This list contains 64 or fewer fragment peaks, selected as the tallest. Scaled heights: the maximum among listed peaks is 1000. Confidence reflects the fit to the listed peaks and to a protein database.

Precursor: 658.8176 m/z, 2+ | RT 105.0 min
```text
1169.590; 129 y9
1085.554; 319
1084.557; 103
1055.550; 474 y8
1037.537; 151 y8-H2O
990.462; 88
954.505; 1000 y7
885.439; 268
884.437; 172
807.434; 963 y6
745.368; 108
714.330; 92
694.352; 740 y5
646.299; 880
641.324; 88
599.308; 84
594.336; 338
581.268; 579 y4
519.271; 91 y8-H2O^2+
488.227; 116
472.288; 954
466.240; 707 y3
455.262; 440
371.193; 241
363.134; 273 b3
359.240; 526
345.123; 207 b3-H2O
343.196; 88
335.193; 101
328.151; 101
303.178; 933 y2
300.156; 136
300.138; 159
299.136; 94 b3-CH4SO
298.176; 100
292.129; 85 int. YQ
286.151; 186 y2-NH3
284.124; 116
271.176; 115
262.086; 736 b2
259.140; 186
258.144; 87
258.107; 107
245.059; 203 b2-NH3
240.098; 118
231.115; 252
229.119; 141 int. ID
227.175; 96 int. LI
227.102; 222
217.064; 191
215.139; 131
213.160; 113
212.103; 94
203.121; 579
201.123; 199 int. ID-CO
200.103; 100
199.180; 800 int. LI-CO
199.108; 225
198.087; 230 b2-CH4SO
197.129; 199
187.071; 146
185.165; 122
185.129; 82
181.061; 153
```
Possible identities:
1. M(ox)NTFLIDYQR | 99%
PTMs: oxidation on M1; Theoretical neutral mass: 1315.6231 Da; Error: -1.8 ppm; Matched intensity: 50%; Bond coverage: 8 of 9; Protein match: Putative cysteine ligase BshC (bshC, Q8KC68); Residues: 1-10; Protein's organism: Chlorobaculum tepidum; Measured neutral mass: 1315.621 Da; Order taken from the database: Q9-R10

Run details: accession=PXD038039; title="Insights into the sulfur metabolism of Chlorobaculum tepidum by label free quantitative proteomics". The sample material stems from Chlorobaculum tepidum TLS. Experimental condition: material: whole cell lysate; time: 20 hours post incubation. The protease here was trypsin. Precursors were fragmented using HCD.